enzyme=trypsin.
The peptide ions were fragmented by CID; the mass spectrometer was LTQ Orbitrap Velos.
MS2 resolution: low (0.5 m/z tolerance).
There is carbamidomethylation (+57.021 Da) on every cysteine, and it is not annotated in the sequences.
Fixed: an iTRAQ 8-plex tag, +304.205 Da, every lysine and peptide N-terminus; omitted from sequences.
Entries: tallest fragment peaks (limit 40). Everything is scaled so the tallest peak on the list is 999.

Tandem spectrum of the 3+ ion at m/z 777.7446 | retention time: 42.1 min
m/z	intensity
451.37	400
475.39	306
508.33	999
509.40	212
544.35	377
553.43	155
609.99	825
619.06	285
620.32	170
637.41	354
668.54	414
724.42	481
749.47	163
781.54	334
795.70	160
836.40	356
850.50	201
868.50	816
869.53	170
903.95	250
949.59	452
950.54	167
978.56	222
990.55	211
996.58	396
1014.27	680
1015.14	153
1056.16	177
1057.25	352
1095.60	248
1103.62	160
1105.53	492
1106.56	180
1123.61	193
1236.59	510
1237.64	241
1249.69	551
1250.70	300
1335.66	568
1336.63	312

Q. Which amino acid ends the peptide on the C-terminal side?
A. K = lysine.

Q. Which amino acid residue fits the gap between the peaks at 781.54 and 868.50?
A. Subtraction gives 86.96, which matches the residue mass of serine (S) (87.03).

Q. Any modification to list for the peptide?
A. Modifications to report: none.

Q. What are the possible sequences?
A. NSNSEISSIVQSGSEGK, 0.99

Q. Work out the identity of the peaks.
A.
451.37  y_1
508.33  y_2
637.41  y_3
724.42  y_4
781.54  y_5
868.50  y_6
996.58  y_7
1095.60  y_8
620.32  b_3
836.40  b_5
949.59  b_6
1123.61  b_8
1236.59  b_9
619.06  b_9^2+
1335.66  b_10
668.54  b_10^2+
850.50  y_6-18
978.56  y_7-18
553.43  b_8-18^2+
609.99  b_9-18^2+
795.70  b_13-18^2+
509.40  y_2 isotope
869.53  y_6 isotope
950.54  b_6 isotope
1237.64  b_9 isotope
1336.63  b_10 isotope

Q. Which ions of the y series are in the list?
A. y1, y2, y3, y4, y5, y6, y7 and y8.

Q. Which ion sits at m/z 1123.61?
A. Peak at m/z 1123.61, assigned b_8: the first 8 residues (NSNSEISS), charge 1+.